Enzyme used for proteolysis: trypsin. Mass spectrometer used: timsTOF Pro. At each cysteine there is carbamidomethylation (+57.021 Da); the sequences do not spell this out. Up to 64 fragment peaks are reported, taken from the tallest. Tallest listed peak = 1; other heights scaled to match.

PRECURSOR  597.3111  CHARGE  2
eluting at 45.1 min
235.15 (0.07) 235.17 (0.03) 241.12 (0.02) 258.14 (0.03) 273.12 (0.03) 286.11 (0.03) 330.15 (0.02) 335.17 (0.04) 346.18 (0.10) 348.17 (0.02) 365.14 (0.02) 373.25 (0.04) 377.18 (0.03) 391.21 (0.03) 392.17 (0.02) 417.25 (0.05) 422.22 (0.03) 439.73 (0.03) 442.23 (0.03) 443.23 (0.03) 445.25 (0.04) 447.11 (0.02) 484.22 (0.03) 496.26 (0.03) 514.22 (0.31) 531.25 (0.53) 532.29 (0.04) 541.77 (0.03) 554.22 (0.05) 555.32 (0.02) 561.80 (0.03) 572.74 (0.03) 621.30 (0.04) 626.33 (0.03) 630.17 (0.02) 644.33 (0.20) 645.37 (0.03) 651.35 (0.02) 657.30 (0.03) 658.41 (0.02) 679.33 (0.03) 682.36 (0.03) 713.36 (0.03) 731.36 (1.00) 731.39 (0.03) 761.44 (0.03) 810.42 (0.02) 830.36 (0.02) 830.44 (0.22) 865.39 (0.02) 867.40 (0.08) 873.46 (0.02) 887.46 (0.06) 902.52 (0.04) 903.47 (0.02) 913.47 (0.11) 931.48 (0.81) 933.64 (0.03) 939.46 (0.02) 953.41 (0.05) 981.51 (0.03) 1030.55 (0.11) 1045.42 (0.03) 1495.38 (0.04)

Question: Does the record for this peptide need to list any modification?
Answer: No, none.

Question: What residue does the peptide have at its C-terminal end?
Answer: Residue: arginine (R).

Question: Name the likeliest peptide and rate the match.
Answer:
- YVTVSLPGSDR: 99%

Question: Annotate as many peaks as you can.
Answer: 731.36 [y7] | 931.48 [y9] | 531.25 [y5] | 514.22 [y5-NH3] | 830.44 [y8] | 644.33 [y6] | 913.47 [y9-H2O] | 1030.55 [y10] | 346.18 [b3-H2O] | 235.15 [a2] | 445.25 [b4-H2O] | 713.36 [y7-H2O] | 273.12 [y2-NH3] | 377.18 [y3] | 626.33 [y6-H2O]

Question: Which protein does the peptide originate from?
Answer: Si:ch211-215k15.4 (A0A8C9Y257, Sander lucioperca), residues 142 to 152; number of other genes with the same peptide: 1.

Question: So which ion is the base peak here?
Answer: It is y7 at m/z 731.36: the last 7 residues (SLPGSDR), charge 1+.

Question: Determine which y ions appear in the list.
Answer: y3, y5, y6, y7, y8, y9 and y10.